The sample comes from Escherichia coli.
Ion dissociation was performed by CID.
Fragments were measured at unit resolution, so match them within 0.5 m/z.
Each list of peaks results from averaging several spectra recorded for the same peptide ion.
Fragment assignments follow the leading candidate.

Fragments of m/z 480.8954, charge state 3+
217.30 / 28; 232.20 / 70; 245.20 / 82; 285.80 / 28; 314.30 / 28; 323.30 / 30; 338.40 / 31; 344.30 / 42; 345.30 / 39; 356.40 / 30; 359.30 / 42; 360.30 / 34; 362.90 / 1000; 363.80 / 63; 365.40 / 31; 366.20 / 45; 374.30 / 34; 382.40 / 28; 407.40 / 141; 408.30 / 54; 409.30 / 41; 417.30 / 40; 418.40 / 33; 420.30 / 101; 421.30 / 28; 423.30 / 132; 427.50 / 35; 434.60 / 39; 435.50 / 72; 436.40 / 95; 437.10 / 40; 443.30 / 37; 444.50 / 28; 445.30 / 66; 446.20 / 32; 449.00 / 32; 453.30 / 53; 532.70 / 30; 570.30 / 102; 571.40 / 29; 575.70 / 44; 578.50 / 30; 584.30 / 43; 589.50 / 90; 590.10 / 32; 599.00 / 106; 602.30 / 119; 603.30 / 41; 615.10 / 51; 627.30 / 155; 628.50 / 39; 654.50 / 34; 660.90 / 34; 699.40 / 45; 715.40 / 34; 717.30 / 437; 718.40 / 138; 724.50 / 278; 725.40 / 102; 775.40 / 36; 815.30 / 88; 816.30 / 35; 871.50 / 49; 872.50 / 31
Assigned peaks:
mz,ion
423.30,y3+ +FEK
570.30,y4+ +F
627.30,y5+ +G
724.50,y6+ +P
362.90,y6++
420.30,y7++ +D
599.00,y10++ +VEE
245.20,b2+ +ML
344.30,b3+ +V
602.30,b5+ +EE
717.30,b6+ +D
871.50,b8+ +PG
436.40,b8++
584.30,b5-H2O+
571.40,y4+ iso1
603.30,b5+ iso1
718.40,b6+ iso1
725.40,y6+ iso1
872.50,b8+ iso1
Rank 1: MLVEEDPGFFEK
ID confidence: high
Runners-up: nothing close
Modified residues: none | Formula: C66H97N13O21S | Monoisotopic mass: 1439.6643 Da | Backbone bonds with an ion: 7 of 11 | Protein: Carbonic anhydrase 2 (can, P61517) | Residues: 17-28